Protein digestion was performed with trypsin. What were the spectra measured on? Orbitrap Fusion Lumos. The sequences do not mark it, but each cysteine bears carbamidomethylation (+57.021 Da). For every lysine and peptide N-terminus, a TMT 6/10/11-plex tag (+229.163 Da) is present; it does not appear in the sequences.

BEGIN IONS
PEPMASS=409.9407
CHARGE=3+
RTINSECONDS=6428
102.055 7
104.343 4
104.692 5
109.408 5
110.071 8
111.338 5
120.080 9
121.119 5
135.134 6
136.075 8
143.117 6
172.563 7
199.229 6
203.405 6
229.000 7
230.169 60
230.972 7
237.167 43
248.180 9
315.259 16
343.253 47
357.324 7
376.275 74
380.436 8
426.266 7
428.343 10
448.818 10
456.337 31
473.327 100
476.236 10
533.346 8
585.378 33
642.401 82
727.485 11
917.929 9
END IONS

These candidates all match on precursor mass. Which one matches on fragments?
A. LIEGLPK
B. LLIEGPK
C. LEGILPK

Choice A, LIEGLPK. b and y ions that find a matching peak: 7 for A, 5 for B and 5 for C.

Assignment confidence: good
Explained peaks:
102.055 → imm. E
230.169 → tag ion
237.167 → y2²⁺
315.259 → a1
343.253 → b1
376.275 → y1
428.343 → a2
456.337 → b2
473.327 → y2
585.378 → b3
642.401 → b4